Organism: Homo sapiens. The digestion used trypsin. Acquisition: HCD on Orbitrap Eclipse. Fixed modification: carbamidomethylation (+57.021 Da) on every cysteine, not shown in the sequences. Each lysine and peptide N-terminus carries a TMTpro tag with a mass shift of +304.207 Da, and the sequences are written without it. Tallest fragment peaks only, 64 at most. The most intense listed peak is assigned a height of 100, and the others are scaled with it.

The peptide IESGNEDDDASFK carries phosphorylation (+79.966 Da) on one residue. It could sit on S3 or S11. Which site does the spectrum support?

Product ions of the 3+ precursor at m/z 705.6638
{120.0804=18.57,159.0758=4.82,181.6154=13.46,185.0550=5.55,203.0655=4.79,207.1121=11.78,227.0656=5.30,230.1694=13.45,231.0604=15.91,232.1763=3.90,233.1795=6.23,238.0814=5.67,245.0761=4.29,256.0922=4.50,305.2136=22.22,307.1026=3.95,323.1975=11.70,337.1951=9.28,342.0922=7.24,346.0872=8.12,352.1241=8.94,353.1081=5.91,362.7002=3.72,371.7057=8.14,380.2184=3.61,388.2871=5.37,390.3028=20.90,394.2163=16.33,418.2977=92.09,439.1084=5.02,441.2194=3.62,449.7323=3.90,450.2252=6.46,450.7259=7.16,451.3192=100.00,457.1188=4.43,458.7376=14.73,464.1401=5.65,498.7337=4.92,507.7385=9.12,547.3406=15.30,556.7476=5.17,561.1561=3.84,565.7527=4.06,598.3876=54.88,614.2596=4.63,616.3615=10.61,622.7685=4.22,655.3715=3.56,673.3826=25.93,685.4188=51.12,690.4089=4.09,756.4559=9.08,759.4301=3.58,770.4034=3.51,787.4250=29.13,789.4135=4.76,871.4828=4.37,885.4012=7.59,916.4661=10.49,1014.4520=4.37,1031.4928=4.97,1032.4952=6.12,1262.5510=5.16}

The modified residue is S3: IES[+79.9663]GNEDDDASFK. The site that agrees with y3+ at 685.4188, y4+ at 756.4559 and b5+ at 885.4012 is S3 and not S11.

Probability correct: 0.99
Annotated peaks:
120.08,immonium F
159.08,internal AS
203.07,internal DD-CO
227.07,internal ED-H2O
231.06,internal DD
245.08,internal ED
305.21,intact tag
346.09,internal DDD
390.30,a1+
418.30,b1+
451.32,y1+
547.34,b2+
598.39,y2+
616.36,b3-H3PO4+
673.38,b4-H3PO4+
685.42,y3+
756.46,y4+
787.43,b5-H3PO4+
871.48,y5+
885.40,b5+
916.47,b6-H3PO4+
1014.45,b6+
1031.49,b7-H3PO4+
1032.50,b7-H3PO4+ isotope